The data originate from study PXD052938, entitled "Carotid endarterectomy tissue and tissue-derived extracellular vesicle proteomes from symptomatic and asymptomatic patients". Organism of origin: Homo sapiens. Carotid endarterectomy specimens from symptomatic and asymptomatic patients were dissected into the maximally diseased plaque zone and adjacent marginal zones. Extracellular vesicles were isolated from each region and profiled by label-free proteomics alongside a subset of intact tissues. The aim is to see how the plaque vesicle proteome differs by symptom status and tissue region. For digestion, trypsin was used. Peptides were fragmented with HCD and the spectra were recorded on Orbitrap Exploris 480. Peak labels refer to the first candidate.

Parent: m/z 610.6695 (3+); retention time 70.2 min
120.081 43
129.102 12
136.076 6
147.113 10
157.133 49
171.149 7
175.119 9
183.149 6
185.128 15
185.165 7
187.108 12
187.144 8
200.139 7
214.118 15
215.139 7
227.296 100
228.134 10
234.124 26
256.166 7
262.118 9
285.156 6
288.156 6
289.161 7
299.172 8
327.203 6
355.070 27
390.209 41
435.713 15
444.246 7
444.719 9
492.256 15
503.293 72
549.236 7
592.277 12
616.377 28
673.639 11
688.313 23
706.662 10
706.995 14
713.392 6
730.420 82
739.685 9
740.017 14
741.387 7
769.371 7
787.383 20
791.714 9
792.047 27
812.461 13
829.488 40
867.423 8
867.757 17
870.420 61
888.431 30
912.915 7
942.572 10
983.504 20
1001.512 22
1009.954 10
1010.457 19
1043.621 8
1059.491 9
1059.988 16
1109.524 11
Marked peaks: 730.420 [y6], 503.293 [y4], 870.420 [b8-H2O], 390.209 [y3], 829.488 [y7], 888.431 [b8], 616.377 [y5], 688.313 [b6], 1001.512 [b9], 983.504 [b9-H2O], 787.383 [b7], 435.713 [b8-H2O++], 214.118 [int(VN)], 492.256 [b9-H2O++], 812.461 [y7-NH3], 942.572 [y8], 228.134 [int(NI)], 444.719 [b8++], 175.119 [y1], 187.144 [int(TI-CO)], 1043.621 [y9], 215.139 [int(TI)], 200.139 [int(NI-CO)], 289.161 [y2], 444.246 [b4], 769.371 [b7-H2O], 288.156 [b2], 327.203 [int(IVN)], 713.392 [y6-NH3]
Call: TK[Carboxymethyl]GVDEVTIVNILTNR - 75%
Neutral mass: 1828.987 Da